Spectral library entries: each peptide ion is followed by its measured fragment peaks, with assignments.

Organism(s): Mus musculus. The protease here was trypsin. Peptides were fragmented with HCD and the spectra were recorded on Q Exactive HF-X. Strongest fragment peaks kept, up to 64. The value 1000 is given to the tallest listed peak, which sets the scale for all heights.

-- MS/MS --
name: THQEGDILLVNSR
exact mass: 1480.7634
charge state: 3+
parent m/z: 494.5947
No.;Mass;Rel. Int.;label
1;110.072;1000;Imm-H
2;120.081;228;
3;129.102;927;
4;130.086;318;
5;143.118;264;
6;147.113;449;
7;166.061;234;
8;169.097;206;
9;171.113;264;
10;175.119;227;y1
11;187.108;340;
12;187.144;179;
13;195.088;299;
14;199.181;151;
15;201.087;158;
16;215.103;366;
17;223.155;241;
18;226.119;193;
19;234.123;223;
20;234.145;261;
21;242.151;172;
22;245.077;331;
23;251.150;557;
24;316.114;375;
25;348.188;272;
26;363.202;148;
27;376.194;372;y3
28;385.090;186;
29;385.561;175;
30;399.234;272;
31;436.754;256;
32;466.007;303;
33;466.257;261;
34;472.292;147;
35;473.294;167;
36;475.262;874;y4
37;479.228;347;
38;483.271;217;
39;484.775;672;y9-18^2
40;512.319;228;
41;550.265;949;
42;554.304;164;
43;575.321;180;
44;588.346;984;y5
45;611.303;360;
46;641.361;184;
47;663.351;185;
48;665.341;151;
49;667.848;254;
50;668.251;436;
51;682.360;162;
52;688.387;248;
53;701.431;247;y6
54;773.417;187;
55;781.347;432;b7
56;787.458;200;
57;792.470;216;
58;795.449;222;
59;796.451;286;
60;805.934;230;
61;848.495;216;
62;849.494;538;
63;894.424;153;b8
64;966.552;266;
Posterior probability: 99%

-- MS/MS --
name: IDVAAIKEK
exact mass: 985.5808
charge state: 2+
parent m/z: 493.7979
No.;Mass;Rel. Int.;label
1;70.066;188;
2;72.081;185;Imm-V
3;84.045;38;Imm-E-18
4;84.081;1000;Imm-K-17
5;86.097;464;Imm-L/I
6;101.108;34;Imm-K
7;104.053;33;
8;110.072;80;
9;120.081;178;
10;129.102;656;y1-18
11;130.065;83;
12;130.086;233;y1-17
13;136.076;85;
14;143.118;67;
15;147.113;259;y1
16;157.097;40;
17;157.134;24;
18;159.092;256;
19;171.113;50;
20;173.128;49;
21;175.071;41;
22;175.119;49;
23;185.092;30;
24;199.107;35;
25;200.103;61;
26;201.124;62;a2
27;203.067;24;
28;213.087;79;
29;217.054;39;
30;226.119;51;
31;227.102;51;
32;229.118;100;b2
33;242.188;25;
34;244.130;39;
35;254.077;59;
36;260.197;31;
37;272.088;169;
38;290.098;56;
39;294.181;84;
40;328.189;28;b3
41;333.191;51;
42;352.216;61;
43;357.176;33;int. DVAA
44;389.208;28;
45;404.249;38;y3
46;408.243;52;
47;408.578;30;
48;437.254;40;y8^2
49;476.256;165;
50;488.922;112;
51;532.802;39;
52;543.333;75;
53;561.300;42;
54;588.373;40;y5
55;619.827;64;
56;655.386;35;
57;659.412;49;y6
58;668.340;29;
59;677.342;86;
60;690.904;29;
61;703.429;36;
62;758.479;27;y7
63;873.504;34;y8
64;951.503;110;
Posterior probability: 99%

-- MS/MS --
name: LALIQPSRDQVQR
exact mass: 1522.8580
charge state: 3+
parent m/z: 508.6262
No.;Mass;Rel. Int.;label
1;120.081;273;
2;129.102;933;
3;129.244;92;
4;130.086;198;
5;136.076;201;
6;147.112;284;
7;157.133;539;a2
8;173.128;341;
9;175.119;181;y1
10;185.128;522;b2
11;197.129;124;
12;199.180;186;
13;201.124;165;
14;215.139;209;
15;221.960;157;
16;243.185;91;
17;244.165;249;
18;251.151;92;
19;285.170;130;
20;298.213;272;b3
21;302.792;211;
22;335.173;118;
23;351.607;98;
24;352.053;102;
25;411.211;113;
26;421.756;160;
27;493.263;400;y8^2
28;499.774;169;
29;530.297;178;y4
30;548.284;189;y9-18^2
31;548.778;289;y9-17^2
32;557.294;458;y9^2
33;561.786;111;
34;613.838;653;y10^2
35;614.330;417;
36;645.349;180;
37;670.377;1000;y11^2
38;704.375;133;
39;705.891;527;y12^2
40;774.378;276;
41;775.398;244;
42;788.445;121;
43;887.461;233;
44;950.436;115;
Posterior probability: 99%

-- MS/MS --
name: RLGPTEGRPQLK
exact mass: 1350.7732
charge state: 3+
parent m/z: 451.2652
No.;Mass;Rel. Int.;label
1;102.055;90;Imm-E
2;104.053;422;
3;110.072;103;
4;120.081;179;
5;129.102;936;y1-18
6;130.086;527;y1-17
7;136.076;205;
8;143.118;188;
9;147.113;632;y1
10;149.074;194;
11;171.113;75;
12;175.119;132;
13;196.145;98;
14;197.129;132;
15;214.156;114;
16;216.624;262;
17;224.140;82;
18;233.165;77;
19;240.159;106;
20;248.162;107;
21;260.107;195;
22;260.198;83;y2
23;302.843;74;
24;317.195;161;
25;318.145;96;
26;327.213;347;b3
27;334.672;201;
28;337.167;165;
29;349.720;263;y6^2
30;361.246;95;
31;363.026;93;
32;366.671;946;
33;376.194;85;
34;378.201;130;
35;434.248;90;b8^2
36;434.746;121;
37;441.762;438;
38;443.748;220;
39;445.594;125;p-17^3
40;487.300;121;
41;525.317;104;b5
42;532.801;225;y10-18^2
43;541.267;151;
44;542.264;195;
45;546.798;764;b10^2
46;571.284;75;
47;580.834;111;
48;588.350;126;
49;589.345;1000;y11-18^2
50;603.344;235;b11^2
51;612.347;199;
52;626.362;87;a6
53;635.283;230;
54;640.334;235;
55;641.332;356;
56;654.363;116;b6
57;659.383;432;
58;668.340;86;
59;698.437;93;y6
60;704.377;192;
61;732.338;174;
62;752.368;208;
63;769.392;129;
64;775.418;323;
Posterior probability: 99%